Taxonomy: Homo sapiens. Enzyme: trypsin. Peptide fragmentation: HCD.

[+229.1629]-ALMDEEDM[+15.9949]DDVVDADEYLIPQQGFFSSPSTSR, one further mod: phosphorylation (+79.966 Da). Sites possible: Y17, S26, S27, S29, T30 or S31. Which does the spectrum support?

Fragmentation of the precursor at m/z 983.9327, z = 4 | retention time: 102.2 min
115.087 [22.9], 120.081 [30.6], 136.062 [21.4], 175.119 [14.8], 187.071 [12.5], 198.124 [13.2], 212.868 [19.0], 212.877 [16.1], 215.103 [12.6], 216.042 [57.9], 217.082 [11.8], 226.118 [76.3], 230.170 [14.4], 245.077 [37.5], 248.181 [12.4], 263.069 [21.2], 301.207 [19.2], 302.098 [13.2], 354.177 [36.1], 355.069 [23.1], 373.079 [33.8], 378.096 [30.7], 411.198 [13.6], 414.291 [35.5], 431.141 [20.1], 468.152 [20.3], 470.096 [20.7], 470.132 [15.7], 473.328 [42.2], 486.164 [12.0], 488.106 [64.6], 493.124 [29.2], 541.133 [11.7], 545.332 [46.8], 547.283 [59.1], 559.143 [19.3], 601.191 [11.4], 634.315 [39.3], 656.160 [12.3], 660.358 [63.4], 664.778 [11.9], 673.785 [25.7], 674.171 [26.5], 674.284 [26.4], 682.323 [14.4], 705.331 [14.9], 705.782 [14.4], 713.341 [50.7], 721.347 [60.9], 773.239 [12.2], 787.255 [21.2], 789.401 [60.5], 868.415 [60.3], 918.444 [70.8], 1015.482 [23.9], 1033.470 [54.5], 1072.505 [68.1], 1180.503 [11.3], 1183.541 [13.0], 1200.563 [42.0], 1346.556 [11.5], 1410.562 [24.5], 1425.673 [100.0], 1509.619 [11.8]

The location is Y17: [+229.1629]-ALMDEEDM[+15.9949]DDVVDADEY[+79.9663]LIPQQGFFSSPSTSR. y7 at 721.347, y10 at 1072.505 and y13 at 1425.673 can be explained by Y17 but not by S26. The assignment to Y17 agrees with y7 at 721.347, y10 at 1072.505 and y13 at 1425.673, while the assignment to S27 does not. Looking at y7 at 721.347, y10 at 1072.505 and y13 at 1425.673, the match is with Y17, not with S29.

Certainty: very strong
Peak labels: y13 at 1425.67, internal PQ at 226.12, b6 at 918.44, y10 at 1072.51, internal DEY[+79.9663] at 488.11, b4 at 660.36, y7 at 721.35, b5 at 789.40, y8 at 868.42, y5 at 547.28, Imm-Y(ph) at 216.04, b7 at 1033.47, y13^2 at 713.34, b3 at 545.33, y11 at 1200.56, y6 at 634.32, internal DE at 245.08, internal PQQ at 354.18, b2 at 414.29, internal EY[+79.9663] at 373.08, internal DM[+15.9949]D at 378.10, Imm-F at 120.08, internal DM[+15.9949]DD at 493.12, b10 at 1410.56, y9 at 1015.48, internal EY[+79.9663]-18 at 355.07, internal DM[+15.9949] at 263.07, internal DEY[+79.9663]-18 at 470.10, internal EY[+79.9663]L-18 at 468.15, internal DADE at 431.14, internal ADEY[+79.9663] at 559.14, b1 at 301.21, internal PQQGFF at 705.33, y1 at 175.12, whole tag at 230.17, internal PQQG at 411.20, internal PQ-28 at 198.12, internal DAD at 302.10, y11-17 at 1183.54, internal DV at 215.10, internal DA at 187.07, internal EY[+79.9663]L at 486.16, internal DE-28 at 217.08, b11 at 1509.62, b10-64 at 1346.56, internal DEY[+79.9663]L at 601.19, b8 at 1180.50